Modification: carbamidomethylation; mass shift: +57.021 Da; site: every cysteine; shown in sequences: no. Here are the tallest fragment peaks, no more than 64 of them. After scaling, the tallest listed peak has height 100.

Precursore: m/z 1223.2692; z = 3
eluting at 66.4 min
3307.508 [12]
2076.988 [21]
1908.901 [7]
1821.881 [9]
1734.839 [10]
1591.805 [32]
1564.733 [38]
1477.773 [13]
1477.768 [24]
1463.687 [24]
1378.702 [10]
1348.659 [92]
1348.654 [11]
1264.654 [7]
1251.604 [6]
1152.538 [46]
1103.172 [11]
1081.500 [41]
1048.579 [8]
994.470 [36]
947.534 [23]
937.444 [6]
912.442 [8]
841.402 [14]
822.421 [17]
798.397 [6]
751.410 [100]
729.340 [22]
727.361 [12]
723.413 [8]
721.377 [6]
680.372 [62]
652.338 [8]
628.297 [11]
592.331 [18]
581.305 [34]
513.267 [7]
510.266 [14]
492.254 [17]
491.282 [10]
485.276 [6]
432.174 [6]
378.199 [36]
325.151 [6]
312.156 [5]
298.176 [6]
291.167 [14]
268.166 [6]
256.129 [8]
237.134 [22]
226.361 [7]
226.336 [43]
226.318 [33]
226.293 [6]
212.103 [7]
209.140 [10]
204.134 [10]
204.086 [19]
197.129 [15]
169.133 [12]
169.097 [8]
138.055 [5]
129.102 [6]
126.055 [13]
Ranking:
* HVSSVAVAPVTSENVNPASSGITDPVASGDTETLSSGK - 0.99
PTMs: none; Chemical formula: C153H251N43O61; Error: -0.1 ppm; Share of listed intensity explained: 78%; Bond coverage: 29 of 37; Taxon: Rattus norvegicus
Fragment ions: 129.102 (y1-H2O); 169.097 (internal-AP); 169.133 (internal-PV-CO); 197.129 (internal-PV); 204.134 (y2); 209.140 (a2); 212.103 (internal-NP); 237.134 (b2); 256.129 (internal-PAS); 268.166 (internal-VAP); 291.167 (y3); 298.176 (internal-PVT); 312.156 (internal-DPV); 378.199 (y4); 432.174 (internal-TSEN); 491.282 (y5); 492.254 (b5-H2O); 510.266 (b5); 513.267 (internal-PASSGI); 581.305 (b6); 592.331 (y6); 628.297 (internal-PVTSEN); 680.372 (b7); 721.377 (y7); 723.413 (a8); 751.410 (b8); 822.421 (y8); 937.444 (y9); 947.534 (b10); 994.470 (y10); 1048.579 (b11); 1081.500 (y11); 1152.538 (y12); 1251.604 (y13); 1264.654 (b13); 1348.659 (y14); 1378.702 (b14); 1463.687 (y15); 1477.768 (b15); 1564.733 (y16); 1591.805 (b16); 1734.839 (y18); 1821.881 (y19); 1908.901 (y20); 2076.988 (y22)

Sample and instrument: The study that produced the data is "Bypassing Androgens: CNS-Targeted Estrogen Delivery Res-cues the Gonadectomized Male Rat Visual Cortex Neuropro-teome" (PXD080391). Biological source: Rattus norvegicus. The study asks how androgen deprivation by orchiectomy changes the visual cortex proteome of male Brown Norway rats. It also tests whether brain-targeted estradiol delivery from DHED prodrug eye drops reverses these changes. The discovery comparison is intact (naive) versus orchiectomized rats, n=5 each; a second set compares orchiectomized rats given DHED or vehicle eye drops for 21 days. Experimental condition: strain: Brown Norway; material: visual cortex. Proteins were cut into peptides with trypsin. Acquisition was done on Orbitrap Exploris 480.